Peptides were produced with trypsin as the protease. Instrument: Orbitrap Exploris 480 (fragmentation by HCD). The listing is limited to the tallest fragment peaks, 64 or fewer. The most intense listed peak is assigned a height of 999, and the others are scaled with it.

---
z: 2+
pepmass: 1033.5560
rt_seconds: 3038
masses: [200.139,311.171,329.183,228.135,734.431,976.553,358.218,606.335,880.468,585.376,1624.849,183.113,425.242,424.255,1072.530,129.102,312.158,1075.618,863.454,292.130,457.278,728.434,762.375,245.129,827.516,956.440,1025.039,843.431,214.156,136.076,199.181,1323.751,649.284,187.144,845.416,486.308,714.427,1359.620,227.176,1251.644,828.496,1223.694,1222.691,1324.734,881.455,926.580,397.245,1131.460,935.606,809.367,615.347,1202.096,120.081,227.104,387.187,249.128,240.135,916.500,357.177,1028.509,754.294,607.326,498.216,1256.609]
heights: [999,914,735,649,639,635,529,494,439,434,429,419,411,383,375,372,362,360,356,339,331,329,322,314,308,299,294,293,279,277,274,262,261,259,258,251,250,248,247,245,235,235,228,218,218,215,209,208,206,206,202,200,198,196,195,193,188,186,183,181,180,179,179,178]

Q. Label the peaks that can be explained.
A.
- 249.128: y2+ +VM
- 606.335: y5+ +PFL
- 734.431: y6+ +K
- 863.454: y7+ +E
- 976.553: y8+ +L
- 1075.618: y9+ +V
- 1222.691: y10+ +F
- 1323.751: y11+ +T
- 1624.849: y14+ +GDE
- 228.135: b2+ +QV
- 329.183: b3+ +T
- 311.171: b3-H2O+
- 312.158: b3-NH3+
- 424.255: b4-H2O+
- 425.242: b4-NH3+
- 1072.530: b10-H2O+
- 200.139: a2+
- 1025.039: precursor-NH3++
- 245.129: internal PF
- 387.187: internal TIGD
- 486.308: internal KPFL
- 120.081: immonium F
- 1223.694: y10+ isotope

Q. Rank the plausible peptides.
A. QVTIGDETFVLEKPFLVM, highly likely, 90%

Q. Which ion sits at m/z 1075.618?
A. Ion y9+ is the peak at m/z 1075.618: the last 9 residues (VLEKPFLVM), charge 1+.

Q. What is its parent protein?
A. ATPase associated with various cellular activities AAA_3 (Celly_1139, F0RFL9, Cellulophaga lytica), residues 142 to 159.

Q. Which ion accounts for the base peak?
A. The peak at m/z 200.139 is a2+: the first 2 residues (QV), charge 1+, minus CO.

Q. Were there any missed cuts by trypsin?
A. No missed sites.